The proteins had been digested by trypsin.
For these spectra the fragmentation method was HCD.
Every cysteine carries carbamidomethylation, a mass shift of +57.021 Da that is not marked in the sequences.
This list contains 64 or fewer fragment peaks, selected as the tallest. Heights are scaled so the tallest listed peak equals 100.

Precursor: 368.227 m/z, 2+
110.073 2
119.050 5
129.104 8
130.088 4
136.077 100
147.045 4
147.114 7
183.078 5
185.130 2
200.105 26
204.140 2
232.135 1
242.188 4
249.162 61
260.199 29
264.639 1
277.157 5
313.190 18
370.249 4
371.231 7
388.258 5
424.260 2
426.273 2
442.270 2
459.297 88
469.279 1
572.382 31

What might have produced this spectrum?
{"YIAQLK": "99%"}

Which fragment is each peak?
ion	m/z
Y immonium	136.077
y_4	459.297
a_2	249.162
y_5	572.382
y_2	260.199
int. AQ	200.105
int. IAQ	313.190
y_1-H2O	129.104
y_1	147.114
y_3-NH3	371.231
b_2	277.157
y_3	388.258
y_2-H2O	242.188
y_3-H2O	370.249
y_1-NH3	130.088
y_4-NH3	442.270
int. IA	185.130
int. IAQL	426.273

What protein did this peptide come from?
Huntingtin-interacting protein 1-related protein (HIP1R, O75146), residues 380 to 385.

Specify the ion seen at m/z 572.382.
At m/z 572.382: y_5, corresponding to the last 5 residues (IAQLK), charge 1+.

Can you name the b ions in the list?
b2.